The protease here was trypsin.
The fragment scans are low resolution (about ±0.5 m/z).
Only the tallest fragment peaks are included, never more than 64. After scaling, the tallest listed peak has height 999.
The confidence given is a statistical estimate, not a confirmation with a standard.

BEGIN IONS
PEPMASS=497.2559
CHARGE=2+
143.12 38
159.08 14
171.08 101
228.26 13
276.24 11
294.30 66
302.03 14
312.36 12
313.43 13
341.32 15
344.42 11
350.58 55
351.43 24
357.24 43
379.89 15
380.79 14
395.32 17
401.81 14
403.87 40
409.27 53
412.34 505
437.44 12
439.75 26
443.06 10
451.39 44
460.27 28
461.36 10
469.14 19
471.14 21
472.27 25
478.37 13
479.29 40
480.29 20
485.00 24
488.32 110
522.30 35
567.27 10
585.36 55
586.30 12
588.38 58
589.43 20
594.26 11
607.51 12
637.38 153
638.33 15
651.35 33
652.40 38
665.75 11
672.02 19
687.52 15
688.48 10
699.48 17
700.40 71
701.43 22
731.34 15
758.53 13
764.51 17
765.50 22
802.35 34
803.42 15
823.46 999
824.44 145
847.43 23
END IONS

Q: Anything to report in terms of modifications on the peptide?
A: No, nothing to report.

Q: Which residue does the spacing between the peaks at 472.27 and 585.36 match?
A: The two peaks differ by 113.09; this matches leucine or isoleucine (L/I), residue mass 113.08.

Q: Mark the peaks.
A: 294.30 [y2 +FK], 409.27 [y3 +D], 522.30 [y4 +L], 637.38 [y5 +D], 823.46 [y6 +W], 412.34 [y6 2+], 171.08 [b2 +GI], 357.24 [b3 +W], 472.27 [b4 +D], 585.36 [b5 +L], 700.40 [b6 +D], 847.43 [b7 +F], 143.12 [a2], 488.32 [parent-H2O 2+], 586.30 [b5 M+1], 638.33 [y5 M+1], 701.43 [b6 M+1], 824.44 [y6 M+1]

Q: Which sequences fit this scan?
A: GIWDLDFK
Match confidence: 99%
Could also be: none found

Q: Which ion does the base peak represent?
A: The ion y6 gives the peak at m/z 823.46; it corresponds to the last 6 residues (WDLDFK), charge 1+.

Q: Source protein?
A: Uncharacterized protein (A0A8W8IVQ2), residues 211 to 218.

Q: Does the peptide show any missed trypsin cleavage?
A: None present.

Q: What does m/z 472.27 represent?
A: Ion: b4. m/z: 472.27. Corresponds to the first 4 residues (GIWD), charge 1+.